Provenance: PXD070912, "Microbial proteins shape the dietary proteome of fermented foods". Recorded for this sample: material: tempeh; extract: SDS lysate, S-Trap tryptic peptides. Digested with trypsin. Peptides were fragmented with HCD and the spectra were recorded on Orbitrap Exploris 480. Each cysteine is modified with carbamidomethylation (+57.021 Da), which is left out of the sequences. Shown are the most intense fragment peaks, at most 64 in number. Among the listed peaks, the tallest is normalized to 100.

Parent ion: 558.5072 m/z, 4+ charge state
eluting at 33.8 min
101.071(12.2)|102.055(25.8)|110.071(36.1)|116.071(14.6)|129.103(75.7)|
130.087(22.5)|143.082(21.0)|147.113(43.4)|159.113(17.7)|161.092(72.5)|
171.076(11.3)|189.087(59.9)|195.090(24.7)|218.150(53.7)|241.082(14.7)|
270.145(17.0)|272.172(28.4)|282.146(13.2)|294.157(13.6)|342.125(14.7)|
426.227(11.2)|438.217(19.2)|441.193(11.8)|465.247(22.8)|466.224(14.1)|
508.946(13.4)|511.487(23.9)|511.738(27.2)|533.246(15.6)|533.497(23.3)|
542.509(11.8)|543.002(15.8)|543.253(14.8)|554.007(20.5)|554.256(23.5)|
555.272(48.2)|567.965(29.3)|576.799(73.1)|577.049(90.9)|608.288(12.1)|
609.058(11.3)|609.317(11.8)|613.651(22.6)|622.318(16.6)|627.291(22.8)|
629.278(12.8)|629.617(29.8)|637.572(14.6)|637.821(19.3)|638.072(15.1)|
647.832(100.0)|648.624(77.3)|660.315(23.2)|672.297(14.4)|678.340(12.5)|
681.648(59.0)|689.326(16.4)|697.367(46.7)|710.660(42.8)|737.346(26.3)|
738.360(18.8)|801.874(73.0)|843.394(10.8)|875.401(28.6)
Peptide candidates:
#1 TSVGHM[+15.9949]PSTKEEGHDFQEAK (good)
Modifications: oxidation on M6 | Calculated monoisotopic mass: 2229.9961 Da | Precursor mass error: +1.6 ppm | Explained intensity: 55% | Bonds covered: 10 of 19 | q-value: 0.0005 | Neutral mass: 2230.000 Da | Peptide ends: one end was not made by the enzyme | Stretches of unproven order: P7-H14, F16-E18
Marked peaks:
y17^3+ 648.62
y1-H2O 129.10
y14^2+ 801.87
a2 161.09
b2 189.09
y18^3+ 681.65
y2 218.15
y1 147.11
y19^3+ 710.66
Imm-H 110.07
y16^3+ 629.62
y15^2+ 875.40
y18^4+ isotope 511.74
y6 737.35
Imm-E 102.06
int(GH) 195.09
y18^4+ 511.49
parent-NH3^4+ 554.26
y19^4+ isotope 533.50
y1-NH3 130.09
parent-H2O^4+ 554.01
b3-H2O 270.15
y5 622.32
y19^4+ 533.25
int(GHM[+15.9949]) 342.13
int(VGH) 294.16
b6 629.28
Imm-Q 101.07
int(VGHM[+15.9949]) 441.19
parent-CH4SO^4+ 542.51
b2-H2O 171.08
y15-CH4SO^2+ 843.39